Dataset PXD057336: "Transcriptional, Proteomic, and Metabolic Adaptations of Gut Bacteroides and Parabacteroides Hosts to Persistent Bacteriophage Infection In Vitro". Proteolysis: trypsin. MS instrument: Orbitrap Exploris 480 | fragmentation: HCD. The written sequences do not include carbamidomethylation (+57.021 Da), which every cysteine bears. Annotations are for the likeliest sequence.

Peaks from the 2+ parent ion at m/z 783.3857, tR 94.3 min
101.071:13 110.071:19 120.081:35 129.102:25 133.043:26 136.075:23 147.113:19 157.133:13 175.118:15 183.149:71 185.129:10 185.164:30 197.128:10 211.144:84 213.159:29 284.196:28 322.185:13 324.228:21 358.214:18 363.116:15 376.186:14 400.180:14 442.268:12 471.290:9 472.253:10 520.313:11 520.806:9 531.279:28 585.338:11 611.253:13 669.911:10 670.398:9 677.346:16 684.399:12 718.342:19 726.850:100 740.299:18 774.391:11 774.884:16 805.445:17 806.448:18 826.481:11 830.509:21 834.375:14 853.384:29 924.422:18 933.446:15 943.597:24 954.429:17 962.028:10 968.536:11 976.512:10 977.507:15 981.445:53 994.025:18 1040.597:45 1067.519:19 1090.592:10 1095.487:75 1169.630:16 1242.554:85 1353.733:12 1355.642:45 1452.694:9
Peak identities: [(175.12, "y1"), (322.19, "y2"), (611.25, "y4"), (740.30, "y5"), (853.38, "y6"), (924.42, "y7"), (981.45, "y8"), (1095.49, "y9"), (1242.55, "y10"), (1355.64, "y11"), (1452.69, "y12"), (726.85, "y12++"), (211.14, "b2"), (324.23, "b3"), (471.29, "b4"), (585.34, "b5"), (826.48, "b8"), (718.34, "y12-NH3++"), (183.15, "a2"), (774.39, "p-H2O++"), (774.88, "p-NH3++"), (157.13, "int. AL-CO"), (185.13, "int. AL"), (358.21, "int. PLF"), (472.25, "int. PLFN"), (120.08, "imm(F)"), (133.04, "imm(C(cam))")]
ID: IPLFNGALECEFR (0.90)
Mods: only the fixed ones
Mass error: -8.9 ppm
Observed mass: 1564.757 Da
Residues the ladder does not order: C10-E11